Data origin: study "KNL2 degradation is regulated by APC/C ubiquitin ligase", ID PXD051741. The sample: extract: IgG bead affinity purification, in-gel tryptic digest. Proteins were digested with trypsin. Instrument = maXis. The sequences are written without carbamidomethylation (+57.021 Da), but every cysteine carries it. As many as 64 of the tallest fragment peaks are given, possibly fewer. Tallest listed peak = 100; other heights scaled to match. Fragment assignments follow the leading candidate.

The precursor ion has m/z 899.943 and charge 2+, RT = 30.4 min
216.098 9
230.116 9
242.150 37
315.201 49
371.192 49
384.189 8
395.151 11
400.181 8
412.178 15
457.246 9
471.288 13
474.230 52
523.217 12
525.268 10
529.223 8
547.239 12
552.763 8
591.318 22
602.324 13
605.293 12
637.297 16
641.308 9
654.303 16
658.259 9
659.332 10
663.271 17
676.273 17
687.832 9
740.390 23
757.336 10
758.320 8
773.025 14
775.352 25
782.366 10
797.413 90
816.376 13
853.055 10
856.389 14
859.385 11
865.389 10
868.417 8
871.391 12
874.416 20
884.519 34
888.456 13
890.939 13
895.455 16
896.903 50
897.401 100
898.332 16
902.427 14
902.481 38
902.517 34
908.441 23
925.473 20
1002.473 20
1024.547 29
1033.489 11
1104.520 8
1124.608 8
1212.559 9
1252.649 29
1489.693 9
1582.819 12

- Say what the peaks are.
  y3 +PAK (315.20) | y5 +GV (471.29) | y8 +PGN[Deamidated] (740.39) | y9 +G (797.41) | y10 +Q (925.47) | y11 +V (1024.55) | y13 +EV (1252.65) | b2 +SQ (216.10) | b5 +TTE (547.24) | b6 +E (676.27) | b7 +V (775.35) | b8 +V (874.42) | b9 +Q (1002.47) | y10-NH3 (908.44) | b4-H2O (400.18) | b5-H2O (529.22) | b6-H2O (658.26) | b7-H2O (757.34) | b7-NH3 (758.32) | b8-H2O (856.39) | precursor-H2O(2+) (890.94)

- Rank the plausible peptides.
  SQTTEEVVQGPGN[Deamidated]GVPAK - fairly confident

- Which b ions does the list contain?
  b2, b5, b6, b7, b8 and b9.

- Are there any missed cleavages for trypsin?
  No missed cleavages.

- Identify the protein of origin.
  ATP-dependent zinc metalloprotease FTSH 10, mitochondrial (FTSH10, Q8VZI8), residues 199 to 216 (other genes whose proteins hold it: 1).

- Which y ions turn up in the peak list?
  y3, y5, y8, y9, y10, y11 and y13.